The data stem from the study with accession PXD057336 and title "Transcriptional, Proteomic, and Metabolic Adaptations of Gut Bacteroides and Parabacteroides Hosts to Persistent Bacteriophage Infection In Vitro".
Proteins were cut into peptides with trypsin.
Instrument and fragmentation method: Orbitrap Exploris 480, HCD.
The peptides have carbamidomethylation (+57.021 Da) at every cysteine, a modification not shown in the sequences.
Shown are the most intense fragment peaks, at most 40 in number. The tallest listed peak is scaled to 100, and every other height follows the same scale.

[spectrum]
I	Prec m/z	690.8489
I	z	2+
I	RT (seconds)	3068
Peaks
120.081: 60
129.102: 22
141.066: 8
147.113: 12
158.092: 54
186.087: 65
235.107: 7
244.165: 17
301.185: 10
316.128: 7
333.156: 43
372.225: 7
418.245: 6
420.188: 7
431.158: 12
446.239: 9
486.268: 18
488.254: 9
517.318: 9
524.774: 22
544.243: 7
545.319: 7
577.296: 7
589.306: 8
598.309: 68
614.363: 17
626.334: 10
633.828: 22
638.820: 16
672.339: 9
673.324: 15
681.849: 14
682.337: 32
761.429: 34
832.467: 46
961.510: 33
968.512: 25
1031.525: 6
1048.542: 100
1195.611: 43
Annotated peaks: 147.11 y1; 244.17 y2; 301.19 y3; 372.23 y4; 486.27 y5; 614.36 y6; 761.43 y7; 832.47 y8; 961.51 y9; 1048.54 y10; 524.77 y10++; 1195.61 y11; 598.31 y11++; 633.83 y12++; 186.09 b2; 333.16 b3; 420.19 b4; 129.10 y1-H2O; 589.31 y11-H2O++; 316.13 b3-NH3; 158.09 a2; 681.85 p-H2O++; 682.34 p-NH3++; 235.11 internal-FS; 120.08 Imm-F
First choice: NAFSEAFKNAGPK (99%)
PTMs: none
Precursor mass error: -0.1 ppm
Bond coverage: 12 of 12
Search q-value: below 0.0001
Neutral mass: 1379.683 Da